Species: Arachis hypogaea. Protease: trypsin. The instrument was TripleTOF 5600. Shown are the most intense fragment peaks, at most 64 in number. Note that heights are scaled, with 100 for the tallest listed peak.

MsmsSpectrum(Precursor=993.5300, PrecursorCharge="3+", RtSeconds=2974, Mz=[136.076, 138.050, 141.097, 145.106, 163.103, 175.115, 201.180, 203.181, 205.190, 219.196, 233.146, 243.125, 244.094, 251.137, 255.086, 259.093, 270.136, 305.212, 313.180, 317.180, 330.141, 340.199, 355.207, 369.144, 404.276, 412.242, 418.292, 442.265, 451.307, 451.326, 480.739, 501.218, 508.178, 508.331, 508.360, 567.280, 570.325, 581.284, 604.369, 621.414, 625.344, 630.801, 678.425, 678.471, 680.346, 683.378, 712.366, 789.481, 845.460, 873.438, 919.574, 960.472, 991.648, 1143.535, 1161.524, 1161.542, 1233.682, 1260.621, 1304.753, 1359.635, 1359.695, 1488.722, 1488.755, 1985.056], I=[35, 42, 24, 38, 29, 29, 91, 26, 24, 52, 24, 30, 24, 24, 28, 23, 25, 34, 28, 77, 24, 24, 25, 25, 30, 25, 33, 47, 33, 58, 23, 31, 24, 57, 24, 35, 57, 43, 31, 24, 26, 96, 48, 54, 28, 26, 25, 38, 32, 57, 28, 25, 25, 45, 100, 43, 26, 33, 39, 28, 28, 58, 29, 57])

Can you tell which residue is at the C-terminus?
The residue is lysine (K).

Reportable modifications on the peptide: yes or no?
Yes. Present: an iTRAQ 8-plex tag on the N-terminus and an iTRAQ 8-plex tag on K22.

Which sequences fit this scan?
{"[+304.2054]-HQSSTDSNVVEWANEALQGLGK[+304.2054]": 0.99}

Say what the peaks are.
451.33,y1
508.33,y2
621.41,y3
919.57,y6
1304.75,y10
442.27,b1
570.33,b2
960.47,b6
480.74,b6++
1161.54,b8
581.28,b8++
1260.62,b9
630.80,b9++
1359.70,b10
680.35,b10++
1488.72,b11
873.44,b13++
789.48,y5-NH3
1143.54,b8-H2O
305.21,whole tag

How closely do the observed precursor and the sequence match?
A theoretical m/z of 993.5191 puts the error at +11.0 ppm.

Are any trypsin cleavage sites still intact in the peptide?
Zero missed sites.